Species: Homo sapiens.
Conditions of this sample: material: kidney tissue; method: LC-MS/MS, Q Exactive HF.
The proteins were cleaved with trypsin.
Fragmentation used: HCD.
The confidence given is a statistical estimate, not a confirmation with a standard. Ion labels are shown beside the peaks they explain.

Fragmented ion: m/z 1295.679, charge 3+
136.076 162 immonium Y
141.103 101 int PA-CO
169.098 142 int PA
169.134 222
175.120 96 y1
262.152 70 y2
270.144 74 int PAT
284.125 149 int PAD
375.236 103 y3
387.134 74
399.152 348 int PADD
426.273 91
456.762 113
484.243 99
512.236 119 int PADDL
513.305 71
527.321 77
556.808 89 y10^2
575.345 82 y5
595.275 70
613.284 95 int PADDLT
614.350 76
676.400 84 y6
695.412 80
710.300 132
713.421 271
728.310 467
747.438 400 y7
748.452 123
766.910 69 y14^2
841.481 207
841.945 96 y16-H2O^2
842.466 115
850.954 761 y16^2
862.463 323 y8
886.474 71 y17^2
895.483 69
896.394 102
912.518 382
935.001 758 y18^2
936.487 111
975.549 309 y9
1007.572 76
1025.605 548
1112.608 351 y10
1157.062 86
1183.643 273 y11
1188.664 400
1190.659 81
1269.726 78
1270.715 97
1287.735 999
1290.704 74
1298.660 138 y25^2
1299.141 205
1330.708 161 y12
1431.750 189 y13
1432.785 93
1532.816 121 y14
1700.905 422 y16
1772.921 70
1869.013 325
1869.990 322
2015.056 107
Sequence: [Acetyl]-KGSITSVQAIYVPADDLTDPAPATTFAHLDATTVLSR (90%)
Intensity explained: 49% | Bonds covered: 17 of 36 | Measured neutral mass: 3884.015 Da | Residues the ladder does not order: K1-V12, P13-D19, P22-A23, T33-V34